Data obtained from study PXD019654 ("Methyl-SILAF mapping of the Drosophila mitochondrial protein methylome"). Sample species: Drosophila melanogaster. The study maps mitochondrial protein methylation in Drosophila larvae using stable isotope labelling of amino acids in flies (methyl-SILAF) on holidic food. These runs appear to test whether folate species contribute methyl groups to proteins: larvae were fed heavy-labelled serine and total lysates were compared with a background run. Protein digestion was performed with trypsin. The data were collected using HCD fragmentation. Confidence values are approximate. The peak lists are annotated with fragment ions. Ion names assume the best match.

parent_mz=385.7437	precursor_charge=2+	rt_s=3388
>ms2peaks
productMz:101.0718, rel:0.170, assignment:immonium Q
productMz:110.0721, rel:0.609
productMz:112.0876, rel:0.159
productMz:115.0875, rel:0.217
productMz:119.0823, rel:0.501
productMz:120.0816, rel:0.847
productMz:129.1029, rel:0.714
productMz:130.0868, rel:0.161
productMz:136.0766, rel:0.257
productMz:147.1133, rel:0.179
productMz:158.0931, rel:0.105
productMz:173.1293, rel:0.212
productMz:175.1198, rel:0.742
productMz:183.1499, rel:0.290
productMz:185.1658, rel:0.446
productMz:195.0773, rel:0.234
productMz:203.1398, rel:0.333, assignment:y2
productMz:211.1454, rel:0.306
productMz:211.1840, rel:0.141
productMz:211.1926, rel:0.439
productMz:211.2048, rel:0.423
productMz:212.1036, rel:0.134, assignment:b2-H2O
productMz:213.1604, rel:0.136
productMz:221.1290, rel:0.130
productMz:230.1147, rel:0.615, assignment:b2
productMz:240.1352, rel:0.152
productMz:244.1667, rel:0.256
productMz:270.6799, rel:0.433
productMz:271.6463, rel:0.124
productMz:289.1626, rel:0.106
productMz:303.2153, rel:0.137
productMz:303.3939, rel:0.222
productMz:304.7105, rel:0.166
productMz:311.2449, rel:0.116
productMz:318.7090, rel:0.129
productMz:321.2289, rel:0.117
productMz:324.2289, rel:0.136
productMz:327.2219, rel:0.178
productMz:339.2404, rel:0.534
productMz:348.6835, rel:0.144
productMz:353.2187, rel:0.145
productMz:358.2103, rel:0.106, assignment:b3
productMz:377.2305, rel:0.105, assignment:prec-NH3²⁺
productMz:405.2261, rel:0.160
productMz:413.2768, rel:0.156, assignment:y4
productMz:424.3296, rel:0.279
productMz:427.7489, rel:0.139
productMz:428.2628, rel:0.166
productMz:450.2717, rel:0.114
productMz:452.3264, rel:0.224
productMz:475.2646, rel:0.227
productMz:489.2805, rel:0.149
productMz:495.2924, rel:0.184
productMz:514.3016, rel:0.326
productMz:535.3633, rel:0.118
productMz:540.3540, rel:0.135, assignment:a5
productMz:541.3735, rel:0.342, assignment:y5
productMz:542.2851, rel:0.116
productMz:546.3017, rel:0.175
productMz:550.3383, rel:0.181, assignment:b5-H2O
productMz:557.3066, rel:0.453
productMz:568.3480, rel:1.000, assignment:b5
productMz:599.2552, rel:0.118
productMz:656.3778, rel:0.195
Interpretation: TQKPIIA
Confidence in the match: 70%